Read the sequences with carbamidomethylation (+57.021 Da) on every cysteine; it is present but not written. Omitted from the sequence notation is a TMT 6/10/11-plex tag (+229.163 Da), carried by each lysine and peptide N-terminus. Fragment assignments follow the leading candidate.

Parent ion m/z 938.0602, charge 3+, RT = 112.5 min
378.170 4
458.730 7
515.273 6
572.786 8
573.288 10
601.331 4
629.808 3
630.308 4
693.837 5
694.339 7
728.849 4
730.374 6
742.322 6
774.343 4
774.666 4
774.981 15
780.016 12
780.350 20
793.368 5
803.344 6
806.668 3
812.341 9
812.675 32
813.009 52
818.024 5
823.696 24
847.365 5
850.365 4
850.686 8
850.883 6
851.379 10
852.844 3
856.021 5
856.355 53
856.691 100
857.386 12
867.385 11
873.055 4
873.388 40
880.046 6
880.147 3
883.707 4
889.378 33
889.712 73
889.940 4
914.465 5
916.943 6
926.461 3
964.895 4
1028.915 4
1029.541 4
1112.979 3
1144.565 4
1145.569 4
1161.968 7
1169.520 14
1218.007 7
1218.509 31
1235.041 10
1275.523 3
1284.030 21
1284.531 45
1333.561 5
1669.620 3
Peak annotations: y3 (378.170) | b3 (601.331) | b4 (730.374) | b5(2+) (458.730) | b6 (1029.541) | b6(2+) (515.273) | b7 (1144.565) | b7(2+) (572.786) | b8(2+) (629.808) | b9(2+) (693.837) | b17(2+) (1218.007) | b7(2+) 13C (573.288) | b8(2+) 13C (630.308) | b9(2+) 13C (694.339) | b7 13C (1145.569)
Putative peptide: SFHEWIDNQS(+79.97)EDEEHEIMVE
Est. probability: 90%
Runners-up: none
Elemental formula: C115[13C]4H172N28[15N]O46PS
Calculated mass: 2811.1574 Da
Mass error: +0.5 ppm
Intensity explained: 10%
Backbone bonds with an ion: 8 of 19
Protein's organism: Plasmodium falciparum
Observed mass: 2811.159 Da

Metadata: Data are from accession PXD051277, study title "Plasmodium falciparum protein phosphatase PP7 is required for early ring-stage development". Derived from Plasmodium falciparum 3D7. Sample conditions: strain: 3D7 DiCre PP7-HA:loxP; material: schizonts (saponin-lysed parasite pellet); medium: RPMI 1640 with Albumax II in human erythrocytes; extract: SMOAC phosphopeptide enrichment, basic reversed-phase fractionation; tmt channels: vehicle (DMSO) vs rapamycin-induced PP7 disruption, 5 each; fraction: fraction 4. Peptides were produced with trypsin as the protease. Fragment spectra were generated by CID and measured on Orbitrap Eclipse.